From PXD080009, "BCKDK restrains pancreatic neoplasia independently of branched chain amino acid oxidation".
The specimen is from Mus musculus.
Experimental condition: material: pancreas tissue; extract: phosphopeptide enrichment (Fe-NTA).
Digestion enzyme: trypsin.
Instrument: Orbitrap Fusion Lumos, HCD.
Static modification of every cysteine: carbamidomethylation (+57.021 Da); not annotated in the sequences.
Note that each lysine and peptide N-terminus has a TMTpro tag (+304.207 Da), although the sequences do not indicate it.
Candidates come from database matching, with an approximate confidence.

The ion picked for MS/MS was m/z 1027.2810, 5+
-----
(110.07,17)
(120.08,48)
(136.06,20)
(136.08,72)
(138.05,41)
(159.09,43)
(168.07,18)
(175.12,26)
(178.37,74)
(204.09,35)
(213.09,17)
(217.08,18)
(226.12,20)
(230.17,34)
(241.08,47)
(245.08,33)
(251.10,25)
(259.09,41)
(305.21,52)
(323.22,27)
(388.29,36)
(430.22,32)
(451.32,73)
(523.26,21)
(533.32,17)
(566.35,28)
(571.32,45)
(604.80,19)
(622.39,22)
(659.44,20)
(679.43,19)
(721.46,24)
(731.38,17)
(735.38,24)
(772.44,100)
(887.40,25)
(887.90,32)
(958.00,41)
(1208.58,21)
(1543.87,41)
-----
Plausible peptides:
#1 TMGHQWYWSYEYTDYEDLCFDSYMIPTNDLKPGELR 0.60
What each peak is: 175.12 y_1, 571.32 y_5, 1543.87 y_11, 772.44 y_11²⁺, 731.38 b_4, 430.22 b_5²⁺, 523.26 b_6²⁺, 1208.58 b_7, 604.80 b_7²⁺, 887.40 b_11²⁺, 110.07 imm H, 120.08 imm F, 136.08 imm Y, 159.09 imm W, 305.21 tag ion, 887.90 b_11²⁺+i